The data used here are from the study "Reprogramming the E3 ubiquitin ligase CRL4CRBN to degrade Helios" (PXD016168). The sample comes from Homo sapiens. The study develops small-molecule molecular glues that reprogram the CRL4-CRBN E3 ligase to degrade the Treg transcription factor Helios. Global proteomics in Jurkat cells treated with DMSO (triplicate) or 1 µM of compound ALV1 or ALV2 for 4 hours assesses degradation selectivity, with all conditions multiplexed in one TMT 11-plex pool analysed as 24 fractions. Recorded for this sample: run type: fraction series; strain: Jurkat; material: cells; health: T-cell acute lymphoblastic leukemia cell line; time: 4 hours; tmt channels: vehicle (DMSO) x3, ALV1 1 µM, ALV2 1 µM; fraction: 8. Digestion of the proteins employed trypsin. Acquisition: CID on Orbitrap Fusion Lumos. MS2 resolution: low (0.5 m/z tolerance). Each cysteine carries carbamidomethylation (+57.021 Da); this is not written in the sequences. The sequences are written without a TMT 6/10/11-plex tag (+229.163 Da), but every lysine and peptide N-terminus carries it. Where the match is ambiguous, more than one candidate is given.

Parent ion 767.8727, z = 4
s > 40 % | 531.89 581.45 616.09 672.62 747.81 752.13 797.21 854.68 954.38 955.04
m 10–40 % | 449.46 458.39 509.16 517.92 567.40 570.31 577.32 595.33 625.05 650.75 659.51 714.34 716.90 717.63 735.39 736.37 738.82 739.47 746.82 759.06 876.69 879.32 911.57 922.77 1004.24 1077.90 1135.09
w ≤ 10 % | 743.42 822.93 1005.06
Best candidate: EAFHSNFVSLDCDQGSM[Oxidation]VTQHGK
Confidence: 99%
Close rivals: none
PTMs: oxidation on M17
Calculated monoisotopic mass: 3067.4534 Da
Precursor mass error: +2.7 ppm
Intensity explained: 44%
Cleavages seen: 12 of 22
Protein: LIM domain-binding protein 1 (LDB1, Q86U70)
Protein's organism: Homo sapiens
Precursor neutral mass: 3067.462 Da
Ions assigned:
458.39: b6^2
531.89: b7^2 or y12^3
570.31: y3
577.32: b3
581.45: b8^2
595.33: y9^2
625.05: b9^2
659.51: y10^2
714.34: b4
716.90: y11^2
738.82: b11^2
797.21: y12^2
854.68: y13^2
876.69: b13^2
954.38: y15^2
1004.24: y16^2